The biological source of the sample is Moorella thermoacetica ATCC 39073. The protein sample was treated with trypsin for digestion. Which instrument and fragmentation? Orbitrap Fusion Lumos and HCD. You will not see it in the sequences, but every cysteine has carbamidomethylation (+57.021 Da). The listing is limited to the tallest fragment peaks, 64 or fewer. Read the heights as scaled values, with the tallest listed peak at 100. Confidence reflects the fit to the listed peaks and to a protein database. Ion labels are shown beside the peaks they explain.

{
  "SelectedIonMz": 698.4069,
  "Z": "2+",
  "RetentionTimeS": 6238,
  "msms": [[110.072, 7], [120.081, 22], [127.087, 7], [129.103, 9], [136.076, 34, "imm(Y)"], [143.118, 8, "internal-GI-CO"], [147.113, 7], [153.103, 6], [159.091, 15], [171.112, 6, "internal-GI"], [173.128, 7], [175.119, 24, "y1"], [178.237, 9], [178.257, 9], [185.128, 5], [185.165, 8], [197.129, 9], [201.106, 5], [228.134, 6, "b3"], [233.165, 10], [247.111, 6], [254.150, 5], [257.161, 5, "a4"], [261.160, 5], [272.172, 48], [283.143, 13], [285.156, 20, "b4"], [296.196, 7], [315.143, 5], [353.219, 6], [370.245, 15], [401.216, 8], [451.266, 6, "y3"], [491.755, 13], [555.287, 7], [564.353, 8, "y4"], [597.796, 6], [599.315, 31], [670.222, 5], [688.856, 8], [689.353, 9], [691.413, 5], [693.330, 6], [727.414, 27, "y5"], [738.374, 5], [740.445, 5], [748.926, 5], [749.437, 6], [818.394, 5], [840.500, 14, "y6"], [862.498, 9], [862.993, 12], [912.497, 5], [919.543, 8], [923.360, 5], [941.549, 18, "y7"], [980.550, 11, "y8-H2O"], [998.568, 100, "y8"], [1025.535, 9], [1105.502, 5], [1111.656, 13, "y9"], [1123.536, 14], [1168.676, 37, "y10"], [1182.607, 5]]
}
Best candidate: AGVGIGTIYLYLR - confident
Molecular formula: C66H106N16O17
Theoretical neutral mass: 1394.7922 Da
Precursor mass error: +5.1 ppm
Cleavages seen: 9 of 12
Observed mass: 1394.799 Da
Order not fixed by the main ion series: A1-V3, Y11-L12